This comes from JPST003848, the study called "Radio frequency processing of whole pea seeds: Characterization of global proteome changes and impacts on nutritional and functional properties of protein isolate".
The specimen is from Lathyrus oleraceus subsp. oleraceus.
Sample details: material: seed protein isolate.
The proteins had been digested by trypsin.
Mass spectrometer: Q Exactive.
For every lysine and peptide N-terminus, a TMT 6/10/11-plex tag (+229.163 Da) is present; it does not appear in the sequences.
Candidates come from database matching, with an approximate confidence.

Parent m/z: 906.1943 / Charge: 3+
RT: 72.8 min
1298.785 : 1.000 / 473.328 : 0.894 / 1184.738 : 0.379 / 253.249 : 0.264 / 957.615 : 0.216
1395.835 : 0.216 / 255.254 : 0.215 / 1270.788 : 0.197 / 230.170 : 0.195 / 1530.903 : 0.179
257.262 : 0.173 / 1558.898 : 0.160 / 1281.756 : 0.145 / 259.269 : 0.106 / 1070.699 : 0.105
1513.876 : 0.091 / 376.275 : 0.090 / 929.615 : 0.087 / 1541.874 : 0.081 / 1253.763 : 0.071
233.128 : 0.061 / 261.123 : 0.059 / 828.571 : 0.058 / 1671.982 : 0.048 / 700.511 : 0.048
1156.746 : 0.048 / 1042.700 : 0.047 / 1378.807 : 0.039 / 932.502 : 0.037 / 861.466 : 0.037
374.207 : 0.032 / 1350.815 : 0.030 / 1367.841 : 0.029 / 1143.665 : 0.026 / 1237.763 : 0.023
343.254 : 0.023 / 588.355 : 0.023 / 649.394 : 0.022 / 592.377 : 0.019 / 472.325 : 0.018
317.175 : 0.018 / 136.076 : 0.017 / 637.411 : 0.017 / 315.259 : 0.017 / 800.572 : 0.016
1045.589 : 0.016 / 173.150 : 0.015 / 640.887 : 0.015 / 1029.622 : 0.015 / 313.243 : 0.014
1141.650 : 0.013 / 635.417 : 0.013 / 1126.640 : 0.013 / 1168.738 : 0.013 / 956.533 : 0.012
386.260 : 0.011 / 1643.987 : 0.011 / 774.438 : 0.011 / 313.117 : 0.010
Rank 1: IKQELNNPYLLASWDPK (prob. 99%)
Mods: only the fixed ones | Precursor mass error: +1.6 ppm | Share of listed intensity explained: 79% | Bonds covered: 16 of 16 | Protein: Leucine-rich repeat-containing N-terminal plant-type domain-containing protein (KIW84_032388, A0A9D5AYM3) | Residues: 60-76 | Precursor neutral mass: 2715.561 Da | Order taken from the database: none
Peak annotations: 136.076 is immonium Y, 230.170 is cleaved tag, 233.128 is int(PY-CO), 261.123 is int(PY), 315.259 is a1+, 343.254 is b1+, 374.207 is int(PYL), 376.275 is y1+, 473.328 is y2+, 588.355 is y3+, 640.887 is b7-H2O++, 700.511 is b2+, 774.438 is y4+, 800.572 is a3+, 828.571 is b3+, 861.466 is y5+, 929.615 is a4+, 932.502 is y6+, 957.615 is b4+, 1042.700 is a5+, 1045.589 is y7+, 1070.699 is b5+, 1141.650 is y8-NH3+, 1156.746 is a6+, 1184.738 is b6+, 1270.788 is a7+, 1281.756 is b7-NH3+, 1298.785 is b7+, 1367.841 is a8+, 1378.807 is b8-NH3+, 1395.835 is b8+, 1530.903 is a9+, 1541.874 is b9-NH3+, 1558.898 is b9+, 1643.987 is a10+, 1671.982 is b10+